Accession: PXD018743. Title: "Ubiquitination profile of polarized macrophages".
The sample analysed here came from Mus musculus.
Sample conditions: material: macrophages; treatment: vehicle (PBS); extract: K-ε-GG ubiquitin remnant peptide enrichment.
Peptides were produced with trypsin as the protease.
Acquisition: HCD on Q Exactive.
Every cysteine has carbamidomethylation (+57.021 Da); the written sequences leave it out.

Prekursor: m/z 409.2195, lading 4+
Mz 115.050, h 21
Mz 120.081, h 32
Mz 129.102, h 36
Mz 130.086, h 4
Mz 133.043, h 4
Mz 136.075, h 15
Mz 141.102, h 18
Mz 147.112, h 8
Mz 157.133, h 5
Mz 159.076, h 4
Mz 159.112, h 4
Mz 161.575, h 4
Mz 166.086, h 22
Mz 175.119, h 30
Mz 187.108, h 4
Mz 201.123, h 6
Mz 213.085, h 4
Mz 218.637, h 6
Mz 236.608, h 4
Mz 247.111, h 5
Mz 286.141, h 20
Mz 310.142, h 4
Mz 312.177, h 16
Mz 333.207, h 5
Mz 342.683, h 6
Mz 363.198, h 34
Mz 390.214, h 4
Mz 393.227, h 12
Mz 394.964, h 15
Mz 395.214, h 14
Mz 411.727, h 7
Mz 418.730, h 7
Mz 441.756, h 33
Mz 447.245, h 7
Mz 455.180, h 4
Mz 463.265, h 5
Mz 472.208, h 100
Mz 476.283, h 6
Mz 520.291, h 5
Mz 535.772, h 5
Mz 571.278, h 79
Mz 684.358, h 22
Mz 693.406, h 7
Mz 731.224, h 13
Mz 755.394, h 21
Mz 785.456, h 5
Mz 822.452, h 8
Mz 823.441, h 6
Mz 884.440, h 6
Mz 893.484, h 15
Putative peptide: K(gg)LHASVEALVCHR [99%]
Modifications: a diglycine remnant of ubiquitin on K1
Formula: C69H116N24O20S
Precursor mass error: -1.8 ppm
Share of listed intensity explained: 45%
Cleavages seen: 8 of 12
Protein: Sorting nexin-2 (Snx2, Q9CWK8)
Location: 322-334
Precursor neutral mass: 1632.849 Da
Order not fixed by the main ion series: K1-A4, S5-V6
Annotation: [(175.119, "y1"), (312.177, "y2"), (472.208, "y3"), (236.608, "y3(2+)"), (571.278, "y4"), (286.141, "y4(2+)"), (684.358, "y5"), (342.683, "y5(2+)"), (755.394, "y6"), (884.440, "y7"), (535.772, "y9(2+)"), (455.180, "y3-NH3"), (159.076, "int. AS"), (159.112, "int. SV-CO"), (187.108, "int. SV"), (133.043, "C(cam) immonium")]